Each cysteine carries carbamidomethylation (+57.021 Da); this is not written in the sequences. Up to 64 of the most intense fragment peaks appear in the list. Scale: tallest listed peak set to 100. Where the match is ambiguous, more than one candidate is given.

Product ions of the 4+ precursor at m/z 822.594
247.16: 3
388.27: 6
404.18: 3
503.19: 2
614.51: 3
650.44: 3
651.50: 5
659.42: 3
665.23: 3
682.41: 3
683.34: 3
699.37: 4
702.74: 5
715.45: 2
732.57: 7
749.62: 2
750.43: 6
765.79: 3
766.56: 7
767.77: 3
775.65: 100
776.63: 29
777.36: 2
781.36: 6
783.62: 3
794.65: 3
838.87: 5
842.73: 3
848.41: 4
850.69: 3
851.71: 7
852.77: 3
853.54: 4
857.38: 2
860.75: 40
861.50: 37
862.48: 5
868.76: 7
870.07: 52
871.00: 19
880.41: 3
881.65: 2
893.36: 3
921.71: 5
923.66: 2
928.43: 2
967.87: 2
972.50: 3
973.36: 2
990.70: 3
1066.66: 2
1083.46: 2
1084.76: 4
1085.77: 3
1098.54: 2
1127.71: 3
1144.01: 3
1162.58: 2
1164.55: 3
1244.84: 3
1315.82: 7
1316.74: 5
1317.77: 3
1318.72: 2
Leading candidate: EYEATLEDCCAKDDPHACYATVFDKLK plus a calcium ion in place of two protons (+37.947 Da), site not determined (prob. 90%)
Species: Ovis aries
Observed mass: 3286.347 Da
Fragment matches:
y_3 388.27
y_5 650.44
y_6-NH3 732.57
y_6 749.62
y_13++ 775.65
y_7 850.69
b_14-H2O++ or y_21+++ 860.75
b_14++ 870.07
y_8 921.71
y_9 1084.76
y_10 1244.84
y_11 1315.82
y_11 isotope 1316.74

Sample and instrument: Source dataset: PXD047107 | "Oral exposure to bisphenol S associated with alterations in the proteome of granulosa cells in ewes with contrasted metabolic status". The sample was obtained from Ovis aries. Sample details: strain: Ile-de-France; material: granulosa cells from preovulatory follicles; fraction: gel band 2. The proteins were cleaved with trypsin. The instrument used was LTQ Orbitrap Velos. Fragments were measured at unit resolution, so match them within 0.5 m/z.